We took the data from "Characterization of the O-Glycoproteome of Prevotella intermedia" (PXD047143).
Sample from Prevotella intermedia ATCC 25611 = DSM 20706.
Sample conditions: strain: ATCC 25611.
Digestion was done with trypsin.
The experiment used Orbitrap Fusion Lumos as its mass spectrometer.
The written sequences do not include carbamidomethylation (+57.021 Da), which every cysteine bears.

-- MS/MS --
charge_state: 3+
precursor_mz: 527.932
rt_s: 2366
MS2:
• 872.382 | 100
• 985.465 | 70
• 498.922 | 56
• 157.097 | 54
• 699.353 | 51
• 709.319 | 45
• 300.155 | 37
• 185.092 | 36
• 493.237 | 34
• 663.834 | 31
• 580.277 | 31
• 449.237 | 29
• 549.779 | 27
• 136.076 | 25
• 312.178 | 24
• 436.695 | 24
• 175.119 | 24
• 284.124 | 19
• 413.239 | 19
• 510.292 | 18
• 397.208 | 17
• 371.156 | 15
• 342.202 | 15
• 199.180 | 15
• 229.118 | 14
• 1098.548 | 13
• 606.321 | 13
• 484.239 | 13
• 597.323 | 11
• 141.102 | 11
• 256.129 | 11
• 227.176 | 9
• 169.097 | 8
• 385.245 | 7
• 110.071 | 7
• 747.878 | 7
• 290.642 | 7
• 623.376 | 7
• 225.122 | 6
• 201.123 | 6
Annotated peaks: Imm-H (110.071) | Imm-Y (136.076) | int. PA-CO (141.102) | a2 (157.097) | int. PA (169.097) | y1 (175.119) | b2 (185.092) | int. LI-CO (199.180) | int. DL-CO (201.123) | y3²⁺ (225.122) | int. LI (227.176) | int. DL (229.118) | b3 (256.129) | int. PAD (284.124) | y4²⁺ (290.642) | int. ADL (300.155) | y2 (312.178) | int. DLI (342.202) | b4 (371.156) | int. PADL (397.208) | int. ADLI (413.239) | y6²⁺ (436.695) | y3 (449.237) | b5 (484.239) | y7²⁺ (493.237) | y12³⁺ (498.922) | int. PADLI (510.292) | y8²⁺ (549.779) | y4 (580.277) | b6 (597.323) | y9²⁺ (606.321) | int. PADLII (623.376) | y10²⁺ (663.834) | y11²⁺ (699.353) | y5 (709.319) | y12²⁺ (747.878) | y6 (872.382) | y7 (985.465) | y8 (1098.548)
Candidate: SPADLIIYEMHHR
Chance of being right: 99%
Modified residues: none
Chemical formula: C70H108N20O20S
Cleavages seen: 12 of 12
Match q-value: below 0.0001
Stretches of unproven order: none